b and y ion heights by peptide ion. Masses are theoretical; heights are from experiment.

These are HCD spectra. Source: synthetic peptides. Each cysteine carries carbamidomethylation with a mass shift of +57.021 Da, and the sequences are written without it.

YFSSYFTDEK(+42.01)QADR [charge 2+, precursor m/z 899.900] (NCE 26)
175.119 = 80 y1
290.146 = 80 y2
311.139 = 360 b2
361.183 = 120 y3
398.171 = 160 b3
485.203 = 60 b4
489.242 = 150 y4
576.270 = 60 y9^2
648.266 = 60 b5
657.802 = 50 y10^2
659.347 = 160 y5
744.834 = 40 y12^2
788.390 = 180 y6
795.335 = 30 b6
818.368 = 40 y13^2
903.417 = 340 y7
1004.464 = 820 y8
1140.452 = 30 b9
1151.533 = 1000 y9
1314.596 = 300 y10
1401.628 = 290 y11
1438.616 = 20 b11
1488.660 = 530 y12
1509.653 = 10 b12

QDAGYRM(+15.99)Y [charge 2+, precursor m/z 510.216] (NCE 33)
182.081 = 394 y1
244.093 = 340 b2
315.130 = 106 b3
329.117 = 85 y2
353.155 = 74 y5^2
388.673 = 74 y6^2
419.679 = 234 b7^2
485.218 = 500 y3
648.281 = 426 y4
705.302 = 1000 y5
776.340 = 787 y6
891.367 = 277 y7

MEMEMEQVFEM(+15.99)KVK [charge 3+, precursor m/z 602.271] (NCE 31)
147.113 = 183 y1
246.181 = 85 y2
261.090 = 1000 b2
374.276 = 70 y3
392.131 = 141 b3
399.215 = 70 y6^2
448.749 = 28 y7^2
512.778 = 42 y8^2
521.173 = 141 b4
521.312 = 127 y4
577.300 = 70 y9^2
642.820 = 253 y10^2
650.354 = 169 y5
652.214 = 56 b5
707.341 = 197 y11^2
772.862 = 521 y12^2
781.257 = 42 b6
797.423 = 535 y6
837.383 = 296 y13^2
896.491 = 211 y7
909.315 = 42 b7
1024.550 = 127 y8
1153.592 = 113 y9
1284.633 = 70 y10
1413.675 = 28 y11

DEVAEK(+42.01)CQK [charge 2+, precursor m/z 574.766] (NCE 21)
147.113 = 80 y1
245.077 = 800 b2
275.171 = 30 y2
344.145 = 470 b3
403.197 = 50 y6^2
415.182 = 160 b4
435.202 = 130 y3
452.731 = 530 y7^2
517.253 = 10 y8^2
544.225 = 70 b5
605.308 = 230 y4
714.330 = 50 b6
734.350 = 410 y5
805.387 = 1000 y6
874.361 = 20 b7
904.456 = 320 y7

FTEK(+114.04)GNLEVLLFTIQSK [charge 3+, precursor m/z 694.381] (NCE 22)
147.113 = 20 y1
234.145 = 90 y2
249.123 = 40 b2
362.203 = 130 y3
378.166 = 30 b3
418.747 = 70 y7^2
452.730 = 30 b7^2
475.287 = 250 y4
517.251 = 180 b8^2
524.824 = 50 y9^2
566.785 = 380 b9^2
576.335 = 340 y5
620.304 = 30 b4
623.327 = 500 b10^2
677.325 = 10 b5
679.869 = 320 b11^2
723.404 = 1000 y6
753.404 = 70 b12^2
791.368 = 30 b6
803.927 = 70 b13^2
836.488 = 540 y7
852.488 = 20 y14^2
904.452 = 50 b7
917.009 = 40 y15^2
924.499 = 20 b15^2
949.572 = 250 y8
967.533 = 10 y16^2
968.015 = 20 b16^2
1033.495 = 140 b8
1048.640 = 100 y9
1132.563 = 160 b9
1177.683 = 20 y10
1245.647 = 90 b10
1358.731 = 20 b11

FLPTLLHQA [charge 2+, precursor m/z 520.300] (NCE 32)
218.114 = 80 y2
261.160 = 160 b2
355.172 = 330 y3
390.224 = 1000 y7^2
446.766 = 10 y8^2
468.257 = 110 y4
581.341 = 200 y5
682.388 = 270 y6
779.441 = 670 y7

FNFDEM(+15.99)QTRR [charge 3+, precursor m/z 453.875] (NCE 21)
262.119 = 200 b2
354.185 = 20 y5^2
418.706 = 130 y6^2
476.219 = 210 y7^2
549.753 = 1000 y8^2
606.775 = 500 y9^2